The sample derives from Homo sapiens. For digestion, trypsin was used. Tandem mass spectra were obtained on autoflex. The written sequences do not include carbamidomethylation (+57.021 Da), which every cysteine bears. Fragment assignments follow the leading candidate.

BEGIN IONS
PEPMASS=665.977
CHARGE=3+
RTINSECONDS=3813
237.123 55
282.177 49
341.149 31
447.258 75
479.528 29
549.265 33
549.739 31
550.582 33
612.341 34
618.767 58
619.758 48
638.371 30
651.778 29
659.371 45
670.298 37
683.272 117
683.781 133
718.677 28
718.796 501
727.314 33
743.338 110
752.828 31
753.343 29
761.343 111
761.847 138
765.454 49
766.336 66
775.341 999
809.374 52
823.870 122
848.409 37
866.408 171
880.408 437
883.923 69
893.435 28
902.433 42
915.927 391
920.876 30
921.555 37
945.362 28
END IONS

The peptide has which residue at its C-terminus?
Phenylalanine, symbol F.

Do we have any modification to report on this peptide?
Yes, list oxidation on M8.

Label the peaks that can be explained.
237.123 = y2 +AF, 447.258 = y4 +PL, 848.409 = y15++, 549.265 = b5, 618.767 = b11++, 683.272 = b12++ +E, 718.796 = b13++ +A, 775.341 = b14++ +L, 823.870 = b15++ +P, 880.408 = b16++ +L, 915.927 = b17++ +A, 766.336 = b14-H2O++

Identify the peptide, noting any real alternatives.
KGDTFSCM(ox)VGHEALPLAF (98%)

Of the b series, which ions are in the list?
b5, b11, b12, b13, b14, b15, b16 and b17.

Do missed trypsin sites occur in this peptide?
1 missed: after K1.

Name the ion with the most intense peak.
What appears at m/z 775.341 is b14++, namely the first 14 residues (KGDTFSCMVGHEAL), charge 2+.

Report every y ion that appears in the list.
y2, y4 and y15.